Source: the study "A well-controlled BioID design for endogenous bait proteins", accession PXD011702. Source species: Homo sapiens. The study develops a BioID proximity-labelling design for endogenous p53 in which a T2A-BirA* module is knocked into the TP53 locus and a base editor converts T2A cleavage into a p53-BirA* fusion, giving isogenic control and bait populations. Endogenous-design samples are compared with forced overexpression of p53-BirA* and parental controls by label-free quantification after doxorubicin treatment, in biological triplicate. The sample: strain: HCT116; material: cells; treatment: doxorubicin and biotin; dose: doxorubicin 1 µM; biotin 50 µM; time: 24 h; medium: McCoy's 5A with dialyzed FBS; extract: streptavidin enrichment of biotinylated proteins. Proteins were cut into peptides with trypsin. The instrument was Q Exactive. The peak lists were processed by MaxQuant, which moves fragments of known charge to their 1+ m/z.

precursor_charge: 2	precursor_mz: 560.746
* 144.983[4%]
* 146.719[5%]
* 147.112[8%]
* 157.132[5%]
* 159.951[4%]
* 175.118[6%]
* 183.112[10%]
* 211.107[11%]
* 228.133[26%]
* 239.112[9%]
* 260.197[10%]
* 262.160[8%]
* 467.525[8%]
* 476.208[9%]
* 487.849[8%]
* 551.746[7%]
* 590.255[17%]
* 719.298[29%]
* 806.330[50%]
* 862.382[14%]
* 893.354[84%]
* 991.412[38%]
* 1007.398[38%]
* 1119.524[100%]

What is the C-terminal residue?
Arginine, written R.

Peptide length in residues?
Its length is 10 residues.

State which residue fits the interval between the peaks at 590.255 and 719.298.
They sit 129.043 apart, and that matches glutamate (E) (residue mass 129.043).

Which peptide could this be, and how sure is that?
LNSSENGEDR
Confidence in the match: confident, 99%

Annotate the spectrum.
893.354 [y8], 806.330 [y7], 1007.398 [y9], 719.298 [y6], 228.133 [b2], 590.255 [y5], 211.107 [b2-NH3], 476.208 [y4], 175.118 [y1]